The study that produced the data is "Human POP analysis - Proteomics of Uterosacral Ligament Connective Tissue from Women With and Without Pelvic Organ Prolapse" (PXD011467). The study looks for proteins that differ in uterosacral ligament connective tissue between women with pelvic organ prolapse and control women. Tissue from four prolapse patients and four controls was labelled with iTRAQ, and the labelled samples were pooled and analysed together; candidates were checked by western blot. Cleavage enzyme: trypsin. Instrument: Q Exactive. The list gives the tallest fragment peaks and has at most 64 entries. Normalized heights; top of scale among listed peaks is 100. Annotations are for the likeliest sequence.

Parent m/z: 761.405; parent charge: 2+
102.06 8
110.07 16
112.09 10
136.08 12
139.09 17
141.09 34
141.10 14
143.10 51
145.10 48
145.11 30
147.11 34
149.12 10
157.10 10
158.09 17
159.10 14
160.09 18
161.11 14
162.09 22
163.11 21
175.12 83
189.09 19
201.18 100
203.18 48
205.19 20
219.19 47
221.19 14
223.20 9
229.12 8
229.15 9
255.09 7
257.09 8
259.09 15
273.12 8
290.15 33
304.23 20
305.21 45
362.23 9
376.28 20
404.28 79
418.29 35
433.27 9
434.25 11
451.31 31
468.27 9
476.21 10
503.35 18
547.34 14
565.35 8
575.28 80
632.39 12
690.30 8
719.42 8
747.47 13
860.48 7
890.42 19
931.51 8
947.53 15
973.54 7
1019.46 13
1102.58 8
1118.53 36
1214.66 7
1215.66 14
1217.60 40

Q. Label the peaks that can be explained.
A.
ion	m/z
imm E	102.06
imm R-17	112.09
y(1)-17	158.09
y(1)	175.12
y(2)-17	273.12
y(2)	290.15
a(1)	376.28
b(1)	404.28
y(4)	476.21
b(2)	503.35
y(5)	575.28
b(3)	632.39
y(6)	690.30
b(4)	719.42
y(8)	890.42
b(6)	947.53
y(9)	1019.46
y(10)	1118.53
b(9)-18	1214.66

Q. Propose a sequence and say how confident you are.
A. [iTRAQ8plex]-VVESLDVGQ[Deamidated]DR (confident)